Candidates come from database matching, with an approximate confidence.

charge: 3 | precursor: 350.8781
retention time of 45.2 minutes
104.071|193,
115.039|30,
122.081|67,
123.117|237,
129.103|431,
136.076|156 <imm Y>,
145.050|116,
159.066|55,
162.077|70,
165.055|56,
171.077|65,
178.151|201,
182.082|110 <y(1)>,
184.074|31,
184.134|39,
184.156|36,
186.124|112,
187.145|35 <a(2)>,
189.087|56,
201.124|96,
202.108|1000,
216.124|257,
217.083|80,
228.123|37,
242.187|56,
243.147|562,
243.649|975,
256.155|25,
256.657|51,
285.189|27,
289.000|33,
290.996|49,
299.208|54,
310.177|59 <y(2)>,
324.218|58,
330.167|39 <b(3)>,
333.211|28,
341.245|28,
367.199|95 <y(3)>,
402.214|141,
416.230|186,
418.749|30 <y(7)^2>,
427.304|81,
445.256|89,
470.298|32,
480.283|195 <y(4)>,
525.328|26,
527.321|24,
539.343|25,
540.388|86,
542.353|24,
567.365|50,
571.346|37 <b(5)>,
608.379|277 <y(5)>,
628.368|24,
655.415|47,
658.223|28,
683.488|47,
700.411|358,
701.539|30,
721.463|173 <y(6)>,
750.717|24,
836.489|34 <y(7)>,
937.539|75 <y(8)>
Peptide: LTDIKLGKY, confident, 99%
Formula: C49H83N11O14; Precursor error: +0.4 ppm; Intensity explained: 17%; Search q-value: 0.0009; Organism: Homo sapiens; Measured neutral mass: 1049.612 Da

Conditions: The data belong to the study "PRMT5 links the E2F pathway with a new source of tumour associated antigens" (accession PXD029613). Sampled organism(s): Homo sapiens. The peptides under study were measured in the absence of a protease digestion step. The spectra were recorded on Orbitrap Fusion Lumos.